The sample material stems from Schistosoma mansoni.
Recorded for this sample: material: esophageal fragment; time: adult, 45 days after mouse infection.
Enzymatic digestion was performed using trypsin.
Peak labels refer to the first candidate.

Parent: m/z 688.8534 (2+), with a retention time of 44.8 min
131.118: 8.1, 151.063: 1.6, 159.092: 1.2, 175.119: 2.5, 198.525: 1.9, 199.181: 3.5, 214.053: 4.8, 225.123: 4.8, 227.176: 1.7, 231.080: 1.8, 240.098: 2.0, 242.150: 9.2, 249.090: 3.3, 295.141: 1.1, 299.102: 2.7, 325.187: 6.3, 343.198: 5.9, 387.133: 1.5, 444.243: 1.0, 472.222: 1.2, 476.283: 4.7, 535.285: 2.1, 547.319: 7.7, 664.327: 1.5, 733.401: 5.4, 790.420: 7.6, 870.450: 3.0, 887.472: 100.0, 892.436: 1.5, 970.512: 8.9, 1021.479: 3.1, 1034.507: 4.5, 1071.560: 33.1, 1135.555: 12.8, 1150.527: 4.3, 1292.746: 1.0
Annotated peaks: 175.119 y1 +R, 476.283 y4 +STL, 547.319 y5 +A, 733.401 y6 +W, 790.420 y7 +G, 887.472 y8 +P, 444.243 y8²⁺, 1034.507 y9 +M[Oxidation], 1135.555 y10 +T, 242.150 b2 +IQ, 343.198 b3 +T, 870.450 y8-NH3, 970.512 y9-CH4SO, 1071.560 y10-CH4SO, 225.123 b2-NH3, 325.187 b3-H2O, 472.222 b4-H2O, 231.080 TM[Oxidation]-H2O internal, 249.090 TM[Oxidation] internal, 159.092 immonium W
Possible sequences:
1. IQTM[Oxidation]PGWASTLR (secure)
Calculated monoisotopic mass: 1375.6918 Da
Precursor error: +0.3 ppm
Intensity explained: 84%
Cleavages seen: 8 of 11
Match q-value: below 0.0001
Protein: Phosphate carrier protein, mitochondrial (G4V6T6)
Position in protein: 140-151
Order not shown by the fragments: I1-Q2, S9-L11
Further peaks fit a co-eluting peptide: LLEEDLEVSSSR, 2+, precursor 688.85. Ions: 227.176 b2, 535.285 y5, 664.327 y6, 892.436 y8, 1021.479 y9, 1150.527 y10